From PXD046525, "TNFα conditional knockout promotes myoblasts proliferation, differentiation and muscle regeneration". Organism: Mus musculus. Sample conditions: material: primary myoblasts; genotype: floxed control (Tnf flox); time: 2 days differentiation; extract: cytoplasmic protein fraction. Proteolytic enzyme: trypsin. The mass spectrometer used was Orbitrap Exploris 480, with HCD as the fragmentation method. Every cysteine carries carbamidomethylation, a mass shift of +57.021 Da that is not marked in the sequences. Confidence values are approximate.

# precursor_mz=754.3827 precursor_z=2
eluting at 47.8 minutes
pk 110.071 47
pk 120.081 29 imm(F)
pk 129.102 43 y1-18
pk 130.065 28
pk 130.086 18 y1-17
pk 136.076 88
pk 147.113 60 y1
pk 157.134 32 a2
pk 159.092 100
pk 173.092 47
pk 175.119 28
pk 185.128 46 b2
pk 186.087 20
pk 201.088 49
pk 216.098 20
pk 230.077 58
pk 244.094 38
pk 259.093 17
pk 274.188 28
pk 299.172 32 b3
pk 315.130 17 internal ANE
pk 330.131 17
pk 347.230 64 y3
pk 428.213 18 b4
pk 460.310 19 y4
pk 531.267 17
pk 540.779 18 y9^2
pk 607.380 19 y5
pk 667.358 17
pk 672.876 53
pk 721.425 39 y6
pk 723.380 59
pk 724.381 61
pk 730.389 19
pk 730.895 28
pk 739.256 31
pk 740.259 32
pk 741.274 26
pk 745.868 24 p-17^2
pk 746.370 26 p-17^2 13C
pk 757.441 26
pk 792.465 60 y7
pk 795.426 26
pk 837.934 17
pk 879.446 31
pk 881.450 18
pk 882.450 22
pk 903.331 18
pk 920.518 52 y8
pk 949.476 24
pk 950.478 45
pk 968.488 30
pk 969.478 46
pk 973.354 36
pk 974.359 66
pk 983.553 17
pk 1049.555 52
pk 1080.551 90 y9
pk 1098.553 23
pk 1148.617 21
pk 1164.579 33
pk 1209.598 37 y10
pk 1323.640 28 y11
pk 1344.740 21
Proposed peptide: IANECQANFISIK [99%]
Precursor mass error: +0.5 ppm
Explained intensity: 34%
Cleavages seen: 10 of 12
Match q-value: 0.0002
Protein: Transitional endoplasmic reticulum ATPase (Vcp, Q01853)
Position in protein: 531-543
Taxon: Mus musculus
Observed mass: 1506.751 Da